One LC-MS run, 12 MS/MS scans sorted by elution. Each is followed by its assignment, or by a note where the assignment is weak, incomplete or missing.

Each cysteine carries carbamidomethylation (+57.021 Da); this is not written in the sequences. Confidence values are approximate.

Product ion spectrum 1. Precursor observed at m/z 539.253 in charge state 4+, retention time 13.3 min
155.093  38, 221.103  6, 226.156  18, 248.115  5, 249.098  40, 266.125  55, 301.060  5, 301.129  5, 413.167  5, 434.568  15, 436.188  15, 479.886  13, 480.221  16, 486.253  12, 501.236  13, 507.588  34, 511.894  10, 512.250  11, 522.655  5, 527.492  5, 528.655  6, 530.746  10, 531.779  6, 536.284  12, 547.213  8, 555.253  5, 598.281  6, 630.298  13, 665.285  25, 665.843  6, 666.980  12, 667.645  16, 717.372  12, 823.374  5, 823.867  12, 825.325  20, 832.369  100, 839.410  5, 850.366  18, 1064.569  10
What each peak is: 436.188 [y3] | 665.285 [y5] | 825.325 [y6] | 413.167 [y6++] | 479.886 [y11+++] | 832.369 [y13++] | 555.253 [y13+++] | 630.298 [y15+++] | 266.125 [b2] | 717.372 [b6] | 547.213 [y4-NH3] | 823.374 [y13-H2O++] | 823.867 [y13-NH3++] | 248.115 [b2-H2O] | 249.098 [b2-NH3] | 226.156 [internal PK] | 301.129 [internal YH] | 480.221 [y11+++ isotope]
Matches:
  HQPKPEVRGYHCTQCEK | 0.90

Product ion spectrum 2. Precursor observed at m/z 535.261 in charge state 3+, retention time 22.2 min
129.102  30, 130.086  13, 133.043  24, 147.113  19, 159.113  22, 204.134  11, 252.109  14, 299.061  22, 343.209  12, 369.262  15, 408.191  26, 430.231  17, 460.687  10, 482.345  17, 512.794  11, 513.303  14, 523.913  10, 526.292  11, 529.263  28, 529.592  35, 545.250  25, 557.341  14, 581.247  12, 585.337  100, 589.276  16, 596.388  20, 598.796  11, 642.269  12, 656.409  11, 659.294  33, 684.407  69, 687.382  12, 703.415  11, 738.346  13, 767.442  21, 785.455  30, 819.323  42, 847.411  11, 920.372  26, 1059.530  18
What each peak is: 147.113 [y1] | 408.191 [y3] | 545.250 [y4] | 659.294 [y5] | 819.323 [y6] | 920.372 [y7] | 460.687 [y7++] | 343.209 [b3] | 585.337 [b5] | 684.407 [b6] | 785.455 [b7] | 1059.530 [b9] | 598.796 [b10++] | 129.102 [y1-H2O] | 130.086 [y1-NH3] | 642.269 [y5-NH3] | 767.442 [b7-H2O] | 159.113 [a2] | 557.341 [a5] | 656.409 [a6] | 529.263 [prec-H2O+++] | 529.592 [prec-NH3+++] | 252.109 [internal NH] | 369.262 [internal VRI] | 133.043 [Imm-C(cam)]
Matches:
  SVRIEVTCNHCTK | 0.99

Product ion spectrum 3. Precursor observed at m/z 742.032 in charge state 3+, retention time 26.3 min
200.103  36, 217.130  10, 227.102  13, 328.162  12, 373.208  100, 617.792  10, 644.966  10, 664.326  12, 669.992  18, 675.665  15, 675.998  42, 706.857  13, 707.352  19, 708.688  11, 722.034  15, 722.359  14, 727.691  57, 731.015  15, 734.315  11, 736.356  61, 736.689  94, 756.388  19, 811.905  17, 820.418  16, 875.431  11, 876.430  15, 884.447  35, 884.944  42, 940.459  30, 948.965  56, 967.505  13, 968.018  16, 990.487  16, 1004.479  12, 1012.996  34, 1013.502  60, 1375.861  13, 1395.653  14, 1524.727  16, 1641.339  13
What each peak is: 373.208 [y3] | 990.487 [y8] | 706.857 [y11++] | 756.388 [y12++] | 820.418 [y13++] | 884.447 [y14++] | 948.965 [y15++] | 1012.996 [y16++] | 675.665 [y16+++] | 708.688 [y17+++] | 200.103 [b2] | 328.162 [b3] | 617.792 [b10++] | 1395.653 [y11-NH3] | 811.905 [y13-NH3++] | 875.431 [y14-H2O++] | 940.459 [y15-NH3++] | 1004.479 [y16-NH3++] | 736.356 [prec-NH3+++] | 227.102 [internal PE] | 736.689 [prec-NH3+++ isotope] | 884.944 [y14++ isotope] | 1013.502 [y16++ isotope]
Matches:
  (+43.01)-GVQEQQVRHECEVTKPEK | 0.90

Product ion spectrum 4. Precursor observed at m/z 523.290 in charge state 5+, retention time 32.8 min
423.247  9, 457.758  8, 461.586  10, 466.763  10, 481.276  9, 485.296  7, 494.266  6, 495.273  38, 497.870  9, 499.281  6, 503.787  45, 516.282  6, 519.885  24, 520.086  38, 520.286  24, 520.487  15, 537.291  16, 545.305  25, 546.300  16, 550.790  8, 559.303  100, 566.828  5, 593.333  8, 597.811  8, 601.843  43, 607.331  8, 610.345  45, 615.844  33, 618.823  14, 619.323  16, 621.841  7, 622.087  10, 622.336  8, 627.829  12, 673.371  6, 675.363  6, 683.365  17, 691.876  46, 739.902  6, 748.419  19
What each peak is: 485.296 [y7++] | 566.828 [y8++] | 610.345 [y9++] | 691.876 [y10++] | 461.586 [y10+++] | 748.419 [y11++] | 499.281 [y11+++] | 423.247 [b8++] | 466.763 [b9++] | 495.273 [b10++] | 559.303 [b11++] | 615.844 [b12++] | 494.266 [b14+++] | 683.365 [y10-NH3++] | 739.902 [y11-NH3++] | 457.758 [b9-H2O++] | 550.790 [b11-NH3++] | 607.331 [b12-NH3++] | 519.885 [prec-NH3^5] | 520.086 [prec-NH3^5 isotope] | 520.286 [prec-NH3^5 2nd isotope] | 520.487 [prec-NH3^5 3rd isotope]
Matches:
  RHRGPGLASGQLYSYPARRWRK | 0.90

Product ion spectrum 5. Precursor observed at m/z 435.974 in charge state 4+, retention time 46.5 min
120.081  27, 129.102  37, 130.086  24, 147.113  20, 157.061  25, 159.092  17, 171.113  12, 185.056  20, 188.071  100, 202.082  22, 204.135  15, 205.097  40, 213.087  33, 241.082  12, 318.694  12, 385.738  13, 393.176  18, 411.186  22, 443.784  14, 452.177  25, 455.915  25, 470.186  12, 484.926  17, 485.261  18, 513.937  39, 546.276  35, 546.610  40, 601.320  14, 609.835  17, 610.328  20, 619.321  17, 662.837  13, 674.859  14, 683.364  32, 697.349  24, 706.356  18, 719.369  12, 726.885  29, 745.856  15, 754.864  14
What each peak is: 147.113 [y1] | 204.135 [y2] | 609.835 [y10++] | 683.364 [y11++] | 455.915 [y11+++] | 726.885 [y12++] | 484.926 [y12+++] | 513.937 [y13+++] | 202.082 [b2] | 129.102 [y1-H2O] | 130.086 [y1-NH3] | 601.320 [y10-NH3++] | 674.859 [y11-NH3++] | 185.056 [b2-NH3] | 120.081 [Imm-F] | 485.261 [y12+++ isotope]
Matches:
  SNSSFMSRERELLGK | 0.90

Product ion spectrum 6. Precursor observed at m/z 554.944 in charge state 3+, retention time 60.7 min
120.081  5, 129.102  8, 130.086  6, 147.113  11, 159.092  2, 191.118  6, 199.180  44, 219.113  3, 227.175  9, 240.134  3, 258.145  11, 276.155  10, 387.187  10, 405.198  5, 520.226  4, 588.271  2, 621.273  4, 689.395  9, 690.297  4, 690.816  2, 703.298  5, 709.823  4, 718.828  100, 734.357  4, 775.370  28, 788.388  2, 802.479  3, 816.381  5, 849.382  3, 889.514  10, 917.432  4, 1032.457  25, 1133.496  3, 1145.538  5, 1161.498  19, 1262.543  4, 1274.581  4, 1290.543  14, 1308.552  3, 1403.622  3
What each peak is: 147.113 [y1] | 276.155 [y2] | 405.198 [y3] | 520.226 [y4] | 621.273 [y5] | 734.357 [y6] | 849.382 [y7] | 718.828 [y12++] | 775.370 [y13++] | 227.175 [b2] | 129.102 [y1-H2O] | 130.086 [y1-NH3] | 258.145 [y2-H2O] | 387.187 [y3-H2O] | 709.823 [y12-H2O++] | 199.180 [a2] | 159.092 [Imm-W]
Matches:
  IIGGMWRDLTDEEK | 0.99

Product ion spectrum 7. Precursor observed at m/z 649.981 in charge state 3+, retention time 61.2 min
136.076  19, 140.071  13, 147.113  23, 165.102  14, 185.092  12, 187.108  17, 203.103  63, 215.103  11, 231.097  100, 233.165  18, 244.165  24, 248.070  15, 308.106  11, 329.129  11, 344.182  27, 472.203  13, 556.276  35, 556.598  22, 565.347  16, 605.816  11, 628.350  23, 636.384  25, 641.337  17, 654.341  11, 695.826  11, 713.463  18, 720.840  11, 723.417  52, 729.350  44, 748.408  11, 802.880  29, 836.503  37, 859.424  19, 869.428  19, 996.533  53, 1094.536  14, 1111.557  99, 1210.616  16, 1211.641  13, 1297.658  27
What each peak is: 147.113 [y1] | 565.347 [y4] | 636.384 [y5] | 723.417 [y6] | 836.503 [y7] | 996.533 [y8] | 1111.557 [y9] | 1210.616 [y10] | 605.816 [y10++] | 1297.658 [y11] | 729.350 [y12++] | 802.880 [y13++] | 859.424 [y14++] | 231.097 [b2] | 344.182 [b3] | 1094.536 [y9-NH3] | 720.840 [y12-NH3++] | 203.103 [a2] | 187.108 [internal SV] | 215.103 [internal VN(+0.98)] | 248.070 [internal CS] | 308.106 [internal FC] | 136.076 [Imm-Y]
Matches:
  TELFCSVN(+0.98)CLSAYRVK | 0.99

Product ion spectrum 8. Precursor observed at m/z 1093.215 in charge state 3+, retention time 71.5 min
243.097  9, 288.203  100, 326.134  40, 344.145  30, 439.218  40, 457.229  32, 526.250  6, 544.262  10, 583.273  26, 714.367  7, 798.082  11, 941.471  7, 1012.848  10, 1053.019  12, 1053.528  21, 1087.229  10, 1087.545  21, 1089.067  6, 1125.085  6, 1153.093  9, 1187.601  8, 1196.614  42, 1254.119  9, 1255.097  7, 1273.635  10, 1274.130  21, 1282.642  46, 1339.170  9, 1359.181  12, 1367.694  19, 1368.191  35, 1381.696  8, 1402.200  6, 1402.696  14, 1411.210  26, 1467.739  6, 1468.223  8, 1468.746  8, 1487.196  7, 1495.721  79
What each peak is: 288.203 [y2] | 1089.067 [y22++] | 1153.093 [y24++] | 1196.614 [y25++] | 1254.119 [y26++] | 1282.642 [y27++] | 1339.170 [y28++] | 1367.694 [y29++] | 1411.210 [y30++] | 1467.739 [y31++] | 243.097 [b2] | 344.145 [b3] | 457.229 [b4] | 544.262 [b5] | 714.367 [b7] | 1495.721 [b32++] | 1187.601 [y25-H2O++] | 1273.635 [y27-H2O++] | 1274.130 [y27-NH3++] | 1359.181 [y29-NH3++] | 1402.200 [y30-H2O++] | 1402.696 [y30-NH3++] | 326.134 [b3-H2O] | 439.218 [b4-H2O] | 526.250 [b5-H2O] | 583.273 [b6-H2O] | 1487.196 [b32-NH3++] | 1087.545 [prec-NH3+++] | 1368.191 [y29++ isotope]
Matches:
  (+42.01)-AETLSGLGDSGAAGAAALSSASSETGTRRLSDLR | 0.90

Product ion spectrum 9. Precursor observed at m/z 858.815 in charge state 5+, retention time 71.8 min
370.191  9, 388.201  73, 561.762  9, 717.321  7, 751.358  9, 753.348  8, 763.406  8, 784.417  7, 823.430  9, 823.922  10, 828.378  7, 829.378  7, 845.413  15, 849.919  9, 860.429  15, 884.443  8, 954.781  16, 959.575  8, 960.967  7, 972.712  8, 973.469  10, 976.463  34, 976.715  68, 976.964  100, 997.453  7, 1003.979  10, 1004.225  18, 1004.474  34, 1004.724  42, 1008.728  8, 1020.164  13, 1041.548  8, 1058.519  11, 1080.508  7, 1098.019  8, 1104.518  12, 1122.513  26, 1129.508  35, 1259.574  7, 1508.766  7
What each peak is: 763.406 [y6] | 1122.513 [y9] | 561.762 [y9++] | 1259.574 [y10] | 1129.508 [y18++] | 753.348 [y18+++] | 954.781 [y23+++] | 1020.164 [y25+++] | 388.201 [b3] | 829.378 [b8] | 976.463 [b9] | 1104.518 [b10] | 884.443 [b16++] | 860.429 [y7-H2O] | 1058.519 [y9-CH4SO] | 751.358 [y12-H2O++] | 370.191 [b3-H2O] | 1508.766 [b14-NH3]
Matches:
  MKQPGTDAFQKPVPLEQHPDYAEYIFHPM(+15.99)DLCTLEK | 0.90

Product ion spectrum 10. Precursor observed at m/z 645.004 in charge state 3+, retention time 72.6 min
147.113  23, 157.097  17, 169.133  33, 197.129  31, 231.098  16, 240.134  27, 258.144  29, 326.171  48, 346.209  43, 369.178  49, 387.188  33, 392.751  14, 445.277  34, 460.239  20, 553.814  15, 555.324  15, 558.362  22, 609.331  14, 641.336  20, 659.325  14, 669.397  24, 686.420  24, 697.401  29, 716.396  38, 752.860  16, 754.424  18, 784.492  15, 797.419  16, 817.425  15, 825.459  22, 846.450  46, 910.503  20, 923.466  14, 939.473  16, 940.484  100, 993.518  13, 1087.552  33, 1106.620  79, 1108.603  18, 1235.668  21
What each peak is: 147.113 [y1] | 346.209 [y3] | 445.277 [y4] | 558.362 [y5] | 686.420 [y6] | 846.450 [y7] | 993.518 [y8] | 817.425 [y14++] | 555.324 [b5] | 697.401 [b7] | 825.459 [b8] | 940.484 [b9] | 1087.552 [b10] | 258.144 [y2-NH3] | 669.397 [y6-NH3] | 609.331 [b6-NH3] | 923.466 [b9-NH3]
Matches:
  ADIVRAAQDFCQLVAQK | 0.99

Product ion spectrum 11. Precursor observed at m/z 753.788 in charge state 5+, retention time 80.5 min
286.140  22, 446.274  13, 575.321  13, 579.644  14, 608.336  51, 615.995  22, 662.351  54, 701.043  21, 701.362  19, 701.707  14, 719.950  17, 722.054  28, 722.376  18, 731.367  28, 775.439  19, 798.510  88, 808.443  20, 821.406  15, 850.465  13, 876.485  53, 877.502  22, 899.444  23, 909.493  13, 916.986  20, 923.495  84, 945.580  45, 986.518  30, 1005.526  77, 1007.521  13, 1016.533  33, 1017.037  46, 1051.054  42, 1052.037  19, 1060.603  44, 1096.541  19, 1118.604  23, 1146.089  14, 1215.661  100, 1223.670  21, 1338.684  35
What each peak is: 446.274 [y3] | 575.321 [y4] | 662.351 [y5] | 775.439 [y6] | 876.485 [y7] | 1005.526 [y8] | 1118.604 [y9] | 1215.661 [y10] | 608.336 [y10++] | 808.443 [b15++] | 923.495 [b17++] | 615.995 [b17+++] | 1016.533 [b18++] | 1096.541 [b19++] | 731.367 [b19+++] | 1146.089 [b20++] | 850.465 [b16-NH3++] | 1007.521 [b18-H2O++] | 1017.037 [b18++ isotope]
Matches:
  ALASHARAHLRQFGVTEWCVN(+0.98)GSPIETLSEWIK | 0.65
  ALASHARAHLRQFGVTEWCVNGSPIETLSEWIK isolated at M+1 | 0.25
The 1 Da shift has two readings: isotope or deamidation.

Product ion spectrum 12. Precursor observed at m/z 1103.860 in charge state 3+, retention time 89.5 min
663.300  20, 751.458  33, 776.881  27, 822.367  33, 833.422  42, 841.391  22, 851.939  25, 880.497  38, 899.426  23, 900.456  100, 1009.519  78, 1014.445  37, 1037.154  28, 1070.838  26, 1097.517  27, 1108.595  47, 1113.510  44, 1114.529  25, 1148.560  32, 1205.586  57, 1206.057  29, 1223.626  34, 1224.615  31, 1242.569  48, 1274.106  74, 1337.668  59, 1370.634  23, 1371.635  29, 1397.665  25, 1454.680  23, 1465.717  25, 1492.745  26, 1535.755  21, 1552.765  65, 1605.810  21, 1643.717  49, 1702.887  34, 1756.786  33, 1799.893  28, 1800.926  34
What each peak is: 751.458 [y6] | 880.497 [y7] | 1009.519 [y8] | 1108.595 [y9] | 1223.626 [y10] | 1337.668 [y11] | 1465.717 [y12] | 1552.765 [y13] | 776.881 [y13++] | 833.422 [y14++] | 1205.586 [y21++] | 1274.106 [y22++] | 1454.680 [y25++] | 663.300 [b6] | 899.426 [b8] | 1014.445 [b9] | 1113.510 [b10] | 1242.569 [b11] | 1370.634 [b12] | 1643.717 [b15] | 822.367 [b15++] | 1756.786 [b16] | 1535.755 [y13-NH3] | 1206.057 [b22-H2O++] | 1097.517 [prec-H2O+++] | 1371.635 [b12 isotope]
Matches:
  VTAEDFVHDVEQSADISQNDVEETSRIFK isolated at M+1 | 0.90

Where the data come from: Material from Homo sapiens was analysed. Recorded for this sample: strain: U2OS; treatment: hydroxyurea; time: 24 h; extract: His10-SUMO-2 conjugate purification (denaturing). Protease for the digest: trypsin. The peptide ions were fragmented by HCD.